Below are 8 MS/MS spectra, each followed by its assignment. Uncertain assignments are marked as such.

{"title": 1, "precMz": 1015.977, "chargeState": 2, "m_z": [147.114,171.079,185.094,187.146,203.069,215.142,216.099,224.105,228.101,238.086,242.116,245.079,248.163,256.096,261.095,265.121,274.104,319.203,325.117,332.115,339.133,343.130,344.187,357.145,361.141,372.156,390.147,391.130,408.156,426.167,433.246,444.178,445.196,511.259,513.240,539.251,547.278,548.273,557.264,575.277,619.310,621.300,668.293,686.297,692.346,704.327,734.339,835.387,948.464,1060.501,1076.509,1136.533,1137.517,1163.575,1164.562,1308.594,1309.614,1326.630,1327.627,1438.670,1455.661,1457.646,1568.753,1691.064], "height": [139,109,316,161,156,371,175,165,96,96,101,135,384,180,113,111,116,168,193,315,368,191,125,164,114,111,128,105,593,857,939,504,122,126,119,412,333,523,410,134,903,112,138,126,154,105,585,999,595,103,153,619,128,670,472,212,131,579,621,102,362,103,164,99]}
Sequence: SN[Deamidated]GTTLEYSQITDADNATK as its M+1 isotope (confidence 99%)
Ions assigned: {"y1": 147.114, "internal TL-28": 187.146, "b2": 203.069, "internal TL": 215.142, "internal SQ": 216.099, "y2": 248.163, "internal N[Deamidated]GT-18": 256.096, "internal N[Deamidated]GT": 274.104, "y3": 319.203, "b4-18": 343.130, "internal TLE": 344.187, "b4": 361.141, "internal ADNA": 372.156, "y4": 433.246, "b5-18": 444.178, "a6": 547.278, "y5": 548.273, "b6-18": 557.264, "b6": 575.277, "y6": 619.310, "b7-18": 686.297, "b7": 704.327, "y7": 734.339, "y8": 835.387, "y9": 948.464, "y11": 1163.575, "y11 13C": 1164.562, "y12-17": 1309.614, "y12": 1326.630, "y12 13C": 1327.627, "y13-17": 1438.670, "y13": 1455.661, "y14": 1568.753}

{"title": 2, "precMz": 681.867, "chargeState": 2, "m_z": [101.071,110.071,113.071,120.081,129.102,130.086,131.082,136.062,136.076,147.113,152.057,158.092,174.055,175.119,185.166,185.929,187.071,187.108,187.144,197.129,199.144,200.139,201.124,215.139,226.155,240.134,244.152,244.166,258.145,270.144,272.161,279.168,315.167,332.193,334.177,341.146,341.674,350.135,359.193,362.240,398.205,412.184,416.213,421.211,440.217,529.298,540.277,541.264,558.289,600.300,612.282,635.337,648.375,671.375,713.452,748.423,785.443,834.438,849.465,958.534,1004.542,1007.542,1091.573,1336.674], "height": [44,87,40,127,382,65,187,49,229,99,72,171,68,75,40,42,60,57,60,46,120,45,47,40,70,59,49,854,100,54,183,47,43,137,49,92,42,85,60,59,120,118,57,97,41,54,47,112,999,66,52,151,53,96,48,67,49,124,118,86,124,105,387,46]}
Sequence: none found

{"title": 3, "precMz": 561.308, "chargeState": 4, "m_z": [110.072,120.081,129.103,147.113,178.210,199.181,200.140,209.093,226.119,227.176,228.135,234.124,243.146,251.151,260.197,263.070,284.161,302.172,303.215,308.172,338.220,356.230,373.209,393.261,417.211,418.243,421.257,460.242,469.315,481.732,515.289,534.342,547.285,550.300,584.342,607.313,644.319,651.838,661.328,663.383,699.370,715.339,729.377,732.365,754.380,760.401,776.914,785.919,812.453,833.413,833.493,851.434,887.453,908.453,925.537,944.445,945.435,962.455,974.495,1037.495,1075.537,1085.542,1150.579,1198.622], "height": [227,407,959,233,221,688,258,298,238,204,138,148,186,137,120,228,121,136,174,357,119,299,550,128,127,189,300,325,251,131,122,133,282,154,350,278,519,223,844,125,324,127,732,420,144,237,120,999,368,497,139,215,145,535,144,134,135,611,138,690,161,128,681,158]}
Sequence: [Acetyl]-EKGAKILGLHLEGPFFSPEK as its M+3 isotope (confidence 90%)
Ions assigned: {"imm. H": 110.072, "imm. F": 120.081, "y1-18": 129.103, "y1": 147.113, "internal GLH": 308.172, "y3": 373.209, "y7-18^2": 417.211, "internal LGLH": 421.257, "y4": 460.242, "y5": 607.313, "y11^2": 644.319, "y13^2": 729.377, "y6": 754.380, "y14-18^2": 776.914, "y14^2": 785.919, "y7": 851.434, "y8": 908.453, "y9": 1037.495, "y10": 1150.579}

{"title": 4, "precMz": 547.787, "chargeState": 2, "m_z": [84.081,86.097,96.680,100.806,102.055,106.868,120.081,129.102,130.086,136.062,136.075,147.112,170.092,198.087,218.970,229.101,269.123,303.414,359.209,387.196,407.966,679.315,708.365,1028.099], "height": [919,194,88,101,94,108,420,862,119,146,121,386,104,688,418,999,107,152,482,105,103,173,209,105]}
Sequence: unidentified

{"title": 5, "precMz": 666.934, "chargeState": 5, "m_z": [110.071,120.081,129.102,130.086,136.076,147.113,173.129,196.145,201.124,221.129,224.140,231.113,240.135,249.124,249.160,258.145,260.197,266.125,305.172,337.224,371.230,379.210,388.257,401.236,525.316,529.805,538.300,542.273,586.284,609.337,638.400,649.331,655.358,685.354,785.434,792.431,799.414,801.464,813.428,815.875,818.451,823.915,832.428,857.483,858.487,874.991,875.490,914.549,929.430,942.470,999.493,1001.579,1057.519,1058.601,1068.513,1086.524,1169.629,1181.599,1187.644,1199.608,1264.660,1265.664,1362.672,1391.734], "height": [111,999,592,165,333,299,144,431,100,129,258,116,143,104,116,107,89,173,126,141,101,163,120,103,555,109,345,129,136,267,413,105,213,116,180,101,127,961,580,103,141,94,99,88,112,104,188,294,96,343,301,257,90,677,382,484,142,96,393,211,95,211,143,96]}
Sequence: unknown

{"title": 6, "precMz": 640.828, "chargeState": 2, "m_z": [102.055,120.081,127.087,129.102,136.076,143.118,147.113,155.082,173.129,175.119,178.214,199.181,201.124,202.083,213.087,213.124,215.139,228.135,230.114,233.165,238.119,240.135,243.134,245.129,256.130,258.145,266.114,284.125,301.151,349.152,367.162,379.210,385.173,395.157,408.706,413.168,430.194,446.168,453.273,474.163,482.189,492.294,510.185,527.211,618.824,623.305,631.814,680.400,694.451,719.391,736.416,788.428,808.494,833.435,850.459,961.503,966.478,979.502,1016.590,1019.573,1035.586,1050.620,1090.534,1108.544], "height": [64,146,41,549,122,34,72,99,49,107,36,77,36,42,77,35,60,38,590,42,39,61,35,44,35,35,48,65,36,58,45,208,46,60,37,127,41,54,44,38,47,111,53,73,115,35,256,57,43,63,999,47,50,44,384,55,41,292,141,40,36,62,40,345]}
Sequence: no confident match

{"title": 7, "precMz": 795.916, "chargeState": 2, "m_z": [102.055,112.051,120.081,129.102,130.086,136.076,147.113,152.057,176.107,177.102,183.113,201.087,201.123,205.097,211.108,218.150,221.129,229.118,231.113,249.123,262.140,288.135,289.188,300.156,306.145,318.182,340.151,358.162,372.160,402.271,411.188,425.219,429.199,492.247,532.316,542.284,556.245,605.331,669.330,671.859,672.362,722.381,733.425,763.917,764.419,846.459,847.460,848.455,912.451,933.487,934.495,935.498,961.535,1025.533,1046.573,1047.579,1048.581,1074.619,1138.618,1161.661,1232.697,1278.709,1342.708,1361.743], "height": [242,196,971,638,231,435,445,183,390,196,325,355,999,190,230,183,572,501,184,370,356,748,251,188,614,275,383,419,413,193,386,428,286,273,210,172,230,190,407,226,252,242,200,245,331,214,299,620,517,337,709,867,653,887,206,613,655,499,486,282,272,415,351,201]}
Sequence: FTGFLLDKLFM[Oxidation]DK (confidence 99%)
Ions assigned: {"imm. F": 120.081, "y1-18": 129.102, "y1-17": 130.086, "y1": 147.113, "a2": 221.129, "b2-18": 231.113, "b2": 249.123, "y2": 262.140, "b3-18": 288.135, "b3": 306.145, "internal GFL": 318.182, "y4-64": 492.247, "y4": 556.245, "y5-64": 605.331, "y5": 669.330, "y11^2": 671.859, "y11^2 13C": 672.362, "y12^2": 722.381, "y6-64": 733.425, "precursor-64^2": 763.917, "precursor-64^2 13C": 764.419, "y7-64": 848.455, "y7": 912.451, "y8-64": 961.535, "y8": 1025.533, "y9-64": 1074.619, "y9": 1138.618, "y11-64": 1278.709, "y11": 1342.708}

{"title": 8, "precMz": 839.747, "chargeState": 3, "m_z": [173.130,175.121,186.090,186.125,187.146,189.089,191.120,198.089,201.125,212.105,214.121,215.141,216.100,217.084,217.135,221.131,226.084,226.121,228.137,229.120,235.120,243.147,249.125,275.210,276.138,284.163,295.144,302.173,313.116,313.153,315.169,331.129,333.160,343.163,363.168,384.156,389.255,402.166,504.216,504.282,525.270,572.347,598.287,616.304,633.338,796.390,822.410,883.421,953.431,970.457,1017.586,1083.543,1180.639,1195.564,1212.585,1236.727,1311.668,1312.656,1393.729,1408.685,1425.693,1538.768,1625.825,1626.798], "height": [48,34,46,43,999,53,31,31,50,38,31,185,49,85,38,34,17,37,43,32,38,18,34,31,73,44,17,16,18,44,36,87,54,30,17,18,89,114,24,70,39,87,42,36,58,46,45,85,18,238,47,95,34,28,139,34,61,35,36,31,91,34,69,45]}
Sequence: TISENAFQSLNVEISSYEDNKK as its M+1 isotope (confidence 75%); or TISENAFQ[Deamidated]SLNVEISSYEDNKK (confidence 10%)
A deamidated peptide is hard to tell from a heavier isotope of the unmodified one.
Ions assigned, taking the likeliest candidate: {"internal IS-28": 173.130, "internal NA": 186.090, "internal NV-28": 186.125, "a2": 187.146, "internal SE-28": 189.089, "internal QS-18": 198.089, "internal IS": 201.125, "internal NV": 214.121, "b2": 215.141, "internal QS": 216.100, "internal SE": 217.084, "internal LN": 228.137, "internal VE": 229.120, "internal NK": 243.147, "y2": 275.210, "internal FQ": 276.138, "b3-18": 284.163, "b3": 302.173, "internal SEN-18": 313.116, "internal SLN": 315.169, "internal SEN": 331.129, "internal NAF": 333.160, "internal NVE": 343.163, "internal FQS": 363.168, "y3": 389.255, "internal SENA": 402.166, "y4": 504.282, "b6-18": 598.287, "b6": 616.304, "y6": 796.390, "y7": 883.421, "y8-17": 953.431, "y8": 970.457, "y9": 1083.543, "y10-17": 1195.564, "y10": 1212.585, "y11": 1311.668, "y11 13C": 1312.656, "y12-17": 1408.685, "y12": 1425.693, "y13": 1538.768, "y14": 1625.825}

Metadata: organism=Borreliella burgdorferi.